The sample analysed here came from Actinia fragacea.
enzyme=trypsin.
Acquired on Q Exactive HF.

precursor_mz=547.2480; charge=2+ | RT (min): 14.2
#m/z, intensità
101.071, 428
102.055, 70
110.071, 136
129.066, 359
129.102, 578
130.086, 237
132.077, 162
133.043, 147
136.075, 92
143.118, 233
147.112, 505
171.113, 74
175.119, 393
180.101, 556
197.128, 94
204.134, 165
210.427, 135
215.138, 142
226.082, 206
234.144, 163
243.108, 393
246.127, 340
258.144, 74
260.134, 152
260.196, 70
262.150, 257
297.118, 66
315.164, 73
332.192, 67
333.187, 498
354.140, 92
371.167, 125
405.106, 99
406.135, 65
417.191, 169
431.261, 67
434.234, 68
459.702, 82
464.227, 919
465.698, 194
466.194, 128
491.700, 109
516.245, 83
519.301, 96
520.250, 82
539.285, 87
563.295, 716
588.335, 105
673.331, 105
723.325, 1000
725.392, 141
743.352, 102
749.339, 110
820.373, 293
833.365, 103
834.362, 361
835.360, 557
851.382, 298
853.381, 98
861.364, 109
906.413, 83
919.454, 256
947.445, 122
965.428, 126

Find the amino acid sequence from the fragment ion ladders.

In neutral form, the 2+ precursor at m/z 547.2480 has a mass of 1092.481 Da.

Take water plus a proton (19.018) as the start and read the y series from the C-terminus:
y1 175.119: +156.101 = R
y2 262.150: +87.031 = S
y3 333.187: +71.037 = A
y4 464.227: +131.040 = M
y5 563.295: +99.068 = V
y6 723.325: +160.030 = C(+57.02)
y7 851.382: +128.057 = Q
y8 965.428: +114.046 = N
From: last y ion; to: whole peptide (MH+); difference: 128.06 = a gap that may be Q, or A + G (this step gives no order)

In the b series, reading runs from the N-terminus and begins at a proton (1.007):
b ion 129.066: +128.059 = a gap that may be Q, or A + G (this step gives no order)
b ion 243.108: +114.042 = N
b ion 371.167: +128.059 = Q

Putting the steps together: [128.059 Da]NQC[Carbamidomethyl]VMASR. This is not a full sequence.

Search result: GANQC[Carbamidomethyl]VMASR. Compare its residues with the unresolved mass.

The gap of 128.059 is GA, calculated 128.059.
The peptide's calculated mass is 1092.480 Da.

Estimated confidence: firm
Annotated peaks: 175.119 -> y1, 262.150 -> y2, 333.187 -> y3, 464.227 -> y4, 563.295 -> y5, 723.325 -> y6, 851.382 -> y7, 965.428 -> y8, 129.066 -> b2, 243.108 -> b3, 371.167 -> b4, 834.362 -> y7-NH3, 417.191 -> y7-H2O²⁺, 226.082 -> b3-NH3, 354.140 -> b4-NH3, 101.071 -> a2, 133.043 -> imm(C(cam))